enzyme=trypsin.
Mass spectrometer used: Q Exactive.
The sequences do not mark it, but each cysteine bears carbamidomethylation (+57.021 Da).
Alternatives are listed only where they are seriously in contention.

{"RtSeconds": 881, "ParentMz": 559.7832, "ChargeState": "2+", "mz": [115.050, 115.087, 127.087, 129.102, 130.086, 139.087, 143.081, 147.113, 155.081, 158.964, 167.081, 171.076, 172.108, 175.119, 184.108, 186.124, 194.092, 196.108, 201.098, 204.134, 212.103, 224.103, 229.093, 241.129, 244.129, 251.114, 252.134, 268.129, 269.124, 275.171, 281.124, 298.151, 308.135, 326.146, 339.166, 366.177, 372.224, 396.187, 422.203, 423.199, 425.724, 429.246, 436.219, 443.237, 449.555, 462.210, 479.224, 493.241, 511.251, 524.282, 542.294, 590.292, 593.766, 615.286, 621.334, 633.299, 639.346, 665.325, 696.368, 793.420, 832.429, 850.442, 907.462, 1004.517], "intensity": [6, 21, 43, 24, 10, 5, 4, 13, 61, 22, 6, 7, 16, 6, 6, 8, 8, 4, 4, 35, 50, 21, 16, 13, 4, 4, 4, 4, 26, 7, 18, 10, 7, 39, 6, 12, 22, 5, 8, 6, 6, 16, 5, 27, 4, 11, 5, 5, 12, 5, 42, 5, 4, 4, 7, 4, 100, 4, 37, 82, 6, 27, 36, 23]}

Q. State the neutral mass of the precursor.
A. It comes to 1117.552 Da, via (m/z − 1.00728) × 2.

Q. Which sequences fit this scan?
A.
- GGPGGPGPP[Oxidation]GPAGK (prob. 90%)

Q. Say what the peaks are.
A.
639.346 → y7
793.420 → y9
155.081 → internal GP
212.103 → b3
127.087 → internal GP-28
542.294 → y6
326.146 → b5
696.368 → y8
907.462 → y11
204.134 → y2
850.442 → y10
269.124 → b4
129.102 → y1-18
1004.517 → y12
372.224 → y4
429.246 → y5
241.129 → a4
147.113 → y1
366.177 → internal PGGPG
462.210 → b7-18
130.086 → y1-17
298.151 → a5
186.124 → y2-18
194.092 → b3-18
422.203 → internal PGPP[Oxidation]G
275.171 → y3
308.135 → b5-18
171.076 → internal P[Oxidation]G
339.166 → internal P[Oxidation]GPA
425.724 → y10^2
184.108 → a3
423.199 → b6
115.050 → b2
493.241 → internal PP[Oxidation]GPAG
396.187 → internal P[Oxidation]GPAG
436.219 → internal PP[Oxidation]GPA
251.114 → b4-18
268.129 → internal GPP[Oxidation]
143.081 → internal P[Oxidation]G-28
252.134 → internal PGP

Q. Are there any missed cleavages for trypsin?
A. No, none.

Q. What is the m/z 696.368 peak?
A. It is y8 at m/z 696.368: the last 8 residues (GPPGPAGK), charge 1+.

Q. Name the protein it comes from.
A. Collagen type III alpha 1 chain (COL3A1, A0A9L0T3T3), residues 594 to 607.